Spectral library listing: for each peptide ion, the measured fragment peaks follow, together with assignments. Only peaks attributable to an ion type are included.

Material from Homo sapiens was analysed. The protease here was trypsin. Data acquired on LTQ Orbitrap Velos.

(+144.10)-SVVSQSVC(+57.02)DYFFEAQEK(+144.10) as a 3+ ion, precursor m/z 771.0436
120.081; 100 imm. F
136.076; 81 imm. Y
291.216; 80 y1
619.354; 69 y4
430.279; 60 b3
895.465; 52 y6
276.065; 50 int. C(+57.02)D
714.392; 50 b6-18
748.398; 45 y5
813.458; 42 b7-18
420.258; 40 y2
732.400; 30 b6
531.289; 29 y3-17
331.210; 28 b2
645.372; 25 b5
402.249; 21 y2-18
627.359; 21 b5-18
548.319; 19 y3
277.118; 18 int. FE
133.043; 17 imm. C(cam)
267.150; 16 int. FF-28
499.302; 16 b4-18
439.127; 15 int. C(+57.02)DY
831.475; 14 b7
517.314; 14 b4
730.389; 13 y5-18
249.124; 11 int. FE-28
145.107; 10 cleaved tag
295.145; 10 int. FF
530.299; 9 y3-18
Estimated probability: 0.99